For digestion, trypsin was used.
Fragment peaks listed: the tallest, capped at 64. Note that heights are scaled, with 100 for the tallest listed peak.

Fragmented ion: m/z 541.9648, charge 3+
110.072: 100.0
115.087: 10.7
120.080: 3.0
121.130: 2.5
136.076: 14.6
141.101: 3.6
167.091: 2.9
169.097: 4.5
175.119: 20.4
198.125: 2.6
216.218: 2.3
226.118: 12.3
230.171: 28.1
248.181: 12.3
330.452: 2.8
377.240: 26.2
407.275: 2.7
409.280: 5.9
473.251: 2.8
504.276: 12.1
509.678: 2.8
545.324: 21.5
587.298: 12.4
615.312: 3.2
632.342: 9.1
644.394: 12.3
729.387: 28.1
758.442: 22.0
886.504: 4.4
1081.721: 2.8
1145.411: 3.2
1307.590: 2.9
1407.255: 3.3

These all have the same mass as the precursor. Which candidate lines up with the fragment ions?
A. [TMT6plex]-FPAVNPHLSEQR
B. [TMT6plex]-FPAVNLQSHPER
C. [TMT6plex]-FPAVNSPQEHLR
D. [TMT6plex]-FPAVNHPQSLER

Answer: D
Matches among the b and y ions: 6 for A, 5 for B, 5 for C and 8 for D.

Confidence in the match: 0.99
Assignments:
Imm-H 110.07
intact tag 230.17
y(6) 729.39
b(1) 377.24
b(5) 758.44
b(3) 545.32
y(1) 175.12
b(4) 644.39
int. PQ 226.12
y(4) 504.28
y(5) 632.34
int. PA 169.10
int. PA-CO 141.10
y(5)-NH3 615.31
Imm-F 120.08
int. PQ-CO 198.13